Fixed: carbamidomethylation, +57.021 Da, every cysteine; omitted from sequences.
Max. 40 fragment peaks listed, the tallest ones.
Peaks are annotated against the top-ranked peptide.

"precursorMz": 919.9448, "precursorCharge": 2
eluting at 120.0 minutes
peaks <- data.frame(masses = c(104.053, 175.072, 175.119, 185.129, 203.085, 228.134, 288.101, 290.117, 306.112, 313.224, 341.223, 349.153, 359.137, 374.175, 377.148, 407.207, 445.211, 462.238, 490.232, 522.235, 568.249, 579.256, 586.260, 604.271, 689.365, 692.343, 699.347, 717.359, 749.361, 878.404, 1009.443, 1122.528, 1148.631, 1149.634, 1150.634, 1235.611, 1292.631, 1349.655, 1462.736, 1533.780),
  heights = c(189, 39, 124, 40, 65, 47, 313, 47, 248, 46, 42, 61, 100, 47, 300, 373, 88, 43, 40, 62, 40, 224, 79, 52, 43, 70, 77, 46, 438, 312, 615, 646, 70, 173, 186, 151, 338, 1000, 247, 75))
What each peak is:
y1: 175.119
y3: 407.207
y4: 522.235
y5: 579.256
y6: 692.343
y7: 749.361
y8: 878.404
y9: 1009.443
y10: 1122.528
y11: 1235.611
y12: 1292.631
y13: 1349.655
y14: 1462.736
y15: 1533.780
b2: 175.072
b3: 306.112
b4: 377.148
b5: 490.232
b7: 604.271
b8: 717.359
b3-H2O: 288.101
b4-H2O: 359.137
b7-H2O: 586.260
b8-H2O: 699.347
a4: 349.153
a5: 462.238
a8: 689.365
int AL: 185.129
int MA: 203.085
int LGG: 228.134
int SMA: 290.117
int LME: 374.175
immonium M: 104.053
Proposed sequence: SSMALGGLLMEGIGDTMR 99%
Modified residues: none
Molecular formula: C75H131N21O26S3
Mass error: +0.8 ppm
Matched intensity: 91%
Protein match: 4-hydroxy-3-methylbut-2-en-1-yl diphosphate synthase (flavodoxin) (ispG, A0AAI8QHU8)
Protein positions: 212-229
Observed mass: 1837.875 Da

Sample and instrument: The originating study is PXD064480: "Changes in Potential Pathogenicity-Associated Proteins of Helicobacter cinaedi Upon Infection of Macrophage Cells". Source species: Helicobacter cinaedi CCUG 18818 = ATCC BAA-847. The sample was digested using trypsin. MS/MS acquired on Q Exactive HF.